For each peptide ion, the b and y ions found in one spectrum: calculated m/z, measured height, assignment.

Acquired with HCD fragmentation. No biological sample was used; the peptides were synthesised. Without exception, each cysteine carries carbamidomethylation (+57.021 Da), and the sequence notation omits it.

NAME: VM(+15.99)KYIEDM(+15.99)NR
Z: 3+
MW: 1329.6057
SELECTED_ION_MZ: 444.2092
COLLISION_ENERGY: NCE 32
Product m/z | Intensity | ion
----- | ----- | -----
616.2759 | 1000 | y9++
551.2242 | 710 | y4+
680.2668 | 690 | y5+
436.1973 | 480 | y3+
956.4142 | 400 | y7+
793.3509 | 390 | y6+
289.1619 | 310 | y2+
375.2061 | 290 | b3+
175.1190 | 280 | y1+
538.2694 | 270 | b4+
247.1111 | 220 | b2+
542.7582 | 220 | y8++
651.3535 | 50 | b5+
218.6023 | 30 | y3++
448.2151 | 30 | b7++
1084.5092 | 20 | y8+
521.7328 | 10 | b8++

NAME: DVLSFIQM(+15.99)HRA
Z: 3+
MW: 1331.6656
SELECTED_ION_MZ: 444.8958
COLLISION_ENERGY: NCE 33
Product m/z | Intensity | ion
----- | ----- | -----
215.1026 | 1000 | b2+
503.2504 | 1000 | y8++
658.3090 | 840 | y5+
386.2001 | 620 | y6++
459.7343 | 580 | y7++
383.2150 | 490 | y3+
530.2504 | 450 | y4+
559.7924 | 430 | y9++
771.3930 | 370 | y6+
246.1561 | 290 | y2+
329.6581 | 200 | y5++
918.4614 | 120 | y7+
1005.4935 | 70 | y8+
328.1867 | 60 | b3+
415.2187 | 40 | b4+
265.6288 | 10 | y4++

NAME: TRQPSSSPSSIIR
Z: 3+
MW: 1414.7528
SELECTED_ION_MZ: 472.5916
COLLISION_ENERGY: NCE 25
Product m/z | Intensity | ion
----- | ----- | -----
336.7056 | 1000 | y6++
672.4039 | 680 | y6+
744.3635 | 360 | b7+
575.3511 | 320 | y5+
488.3191 | 190 | y4+
386.2146 | 160 | b3+
657.3315 | 160 | b6+
285.6534 | 120 | b5++
570.2994 | 110 | b5+
380.2216 | 100 | y7++
372.6854 | 80 | b7++
846.4680 | 80 | y8+
759.4359 | 60 | y7+
288.2030 | 50 | y2+
401.2871 | 50 | y3+
175.1190 | 30 | y1+
258.1561 | 30 | b2+
329.1694 | 30 | b6++
242.1373 | 20 | b4++
421.2118 | 20 | b8++
464.7278 | 10 | b9++
467.2536 | 10 | y9++

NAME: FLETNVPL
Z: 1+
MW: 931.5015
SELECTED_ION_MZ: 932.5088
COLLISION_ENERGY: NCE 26
Product m/z | Intensity | ion
----- | ----- | -----
704.3614 | 1000 | b6+
605.2930 | 210 | b5+
229.1547 | 180 | y2+
390.2024 | 90 | b3+
261.1598 | 60 | b2+
491.2500 | 60 | b4+
328.2231 | 30 | y3+
801.4141 | 30 | b7+

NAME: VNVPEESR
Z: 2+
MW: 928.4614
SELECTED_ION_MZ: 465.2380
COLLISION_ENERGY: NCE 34
Product m/z | Intensity | ion
----- | ----- | -----
617.2889 | 1000 | y5+
214.1186 | 750 | b2+
716.3574 | 160 | y6+
309.1481 | 150 | y5++
262.1510 | 140 | y2+
520.2361 | 90 | y4+
830.4003 | 80 | y7+
391.1936 | 70 | y3+
175.1190 | 40 | y1+
313.1870 | 30 | b3+

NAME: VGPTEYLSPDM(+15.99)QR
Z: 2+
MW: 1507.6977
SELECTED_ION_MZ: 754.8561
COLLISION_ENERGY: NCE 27
Product m/z | Intensity | ion
----- | ----- | -----
749.3246 | 1000 | y6+
662.2927 | 640 | y5+
676.8112 | 610 | y11++
862.4088 | 550 | y7+
1025.4720 | 500 | y8+
705.3219 | 190 | y12++
1154.5146 | 190 | y9+
760.3876 | 140 | b7+
647.3035 | 110 | b6+
484.2402 | 100 | b5+
1255.5624 | 90 | y10+
450.2129 | 80 | y3+
847.4196 | 50 | b8+
175.1190 | 30 | y1+
355.1976 | 30 | b4+
254.1499 | 20 | b3+
303.1775 | 20 | y2+
565.2399 | 20 | y4+
1352.6151 | 20 | y11+
1409.6366 | 20 | y12+
157.0972 | 10 | b2+

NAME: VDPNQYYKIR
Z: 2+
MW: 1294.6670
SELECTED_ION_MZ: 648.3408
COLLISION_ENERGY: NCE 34
Product m/z | Intensity | ion
----- | ----- | -----
541.2931 | 1000 | y8++
742.4246 | 500 | y5+
870.4832 | 440 | y6+
984.5261 | 380 | y7+
579.3613 | 360 | y4+
1081.5789 | 360 | y8+
175.1190 | 180 | y1+
492.7667 | 180 | y7++
288.2030 | 150 | y2+
416.2980 | 100 | y3+
598.8066 | 100 | y9++
215.1026 | 90 | b2+
1196.6058 | 60 | y9+
435.7452 | 40 | y6++

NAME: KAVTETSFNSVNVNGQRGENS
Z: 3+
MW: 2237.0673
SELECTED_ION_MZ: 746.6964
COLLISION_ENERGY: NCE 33
Product m/z | Intensity | ion
----- | ----- | -----
747.3380 | 1000 | y7+
861.3809 | 650 | y8+
1074.4923 | 520 | y10+
746.3755 | 250 | b14++
533.2642 | 230 | b10++
960.4493 | 220 | y9+
864.4462 | 210 | b8+
717.3777 | 190 | b7+
1065.5211 | 190 | b10+
978.4891 | 150 | b9+
299.2078 | 130 | b3+
529.2980 | 110 | b5+
220.0928 | 80 | y2+
562.2579 | 80 | y5+
630.3457 | 80 | b6+
400.2554 | 70 | b4+
689.3541 | 70 | b13++
970.4407 | 70 | y18++
690.3165 | 60 | y6+
1164.5895 | 60 | b11+
106.0499 | 40 | y1+
200.1394 | 40 | b2+
855.3955 | 40 | y16++
1009.9982 | 40 | b19++
1278.6324 | 40 | b12+
431.1941 | 30 | y8++
489.7482 | 30 | b9++
639.8199 | 30 | b12++
916.9661 | 30 | b17++
1173.5607 | 30 | y11+
1260.5928 | 20 | y12+

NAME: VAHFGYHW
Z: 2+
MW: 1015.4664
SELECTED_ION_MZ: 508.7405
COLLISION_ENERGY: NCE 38
Product m/z | Intensity | ion
----- | ----- | -----
342.1561 | 1000 | y2+
505.2194 | 820 | y3+
709.3093 | 550 | y5+
308.1717 | 520 | b3+
423.6877 | 410 | y6++
205.0972 | 310 | y1+
562.2408 | 250 | y4+
675.3250 | 190 | b6+
512.2616 | 170 | b5+
459.2063 | 110 | y7++
846.3682 | 110 | y6+
455.2401 | 80 | b4+
171.1128 | 70 | b2+
917.4053 | 40 | y7+
812.3839 | 30 | b7+
406.6956 | 20 | b7++

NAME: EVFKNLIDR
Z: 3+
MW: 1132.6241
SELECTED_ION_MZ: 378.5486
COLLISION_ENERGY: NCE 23
Product m/z | Intensity | ion
----- | ----- | -----
290.1459 | 1000 | y2+
403.2299 | 880 | y3+
453.2638 | 570 | y7++
379.7296 | 230 | y6++
630.3569 | 200 | y5+
175.1190 | 180 | y1+
516.3140 | 100 | y4+
202.1186 | 70 | y3++
258.6606 | 40 | y4++
229.1183 | 30 | b2+
502.7980 | 30 | y8++
731.4086 | 30 | b6+
618.3246 | 10 | b5+

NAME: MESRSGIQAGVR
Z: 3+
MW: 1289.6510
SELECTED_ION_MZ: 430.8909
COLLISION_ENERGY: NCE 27
Product m/z | Intensity | ion
----- | ----- | -----
580.3126 | 1000 | y11++
515.7913 | 790 | y10++
402.2459 | 290 | y4+
530.3045 | 190 | y5+
761.3610 | 140 | b7+
331.2088 | 130 | y3+
648.2770 | 130 | b6+
261.0904 | 60 | b2+
175.1190 | 50 | y1+
324.6421 | 20 | b6++
445.2134 | 20 | b8++
472.2752 | 20 | y9++
787.4421 | 20 | y8+
889.4196 | 20 | b8+
265.6559 | 10 | y5++
274.1874 | 10 | y2+